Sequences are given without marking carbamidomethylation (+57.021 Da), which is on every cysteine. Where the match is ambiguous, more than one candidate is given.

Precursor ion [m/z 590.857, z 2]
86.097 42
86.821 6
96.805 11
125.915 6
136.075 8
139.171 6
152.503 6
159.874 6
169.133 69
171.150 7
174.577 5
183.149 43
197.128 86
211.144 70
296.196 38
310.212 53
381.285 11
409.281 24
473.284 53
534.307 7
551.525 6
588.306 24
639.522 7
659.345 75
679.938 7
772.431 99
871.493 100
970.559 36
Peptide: VLPTIPKEQR
Estimated confidence: 0.55
Close rivals: VPLTIPKEQR (0.05)
Observed mass: 1179.699 Da
Annotated peaks for the leading candidate: 871.49 is y7+, 310.21 is b3+, 86.10 is Imm-L/I

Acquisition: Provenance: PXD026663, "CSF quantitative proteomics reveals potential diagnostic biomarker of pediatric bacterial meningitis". Biological source: Homo sapiens. Experimental condition: material: cerebrospinal fluid. Proteolytic enzyme: trypsin. The instrument in this experiment was Q Exactive. Peaks come from MaxQuant's processed lists, in which most multiply charged fragments are given as 1+.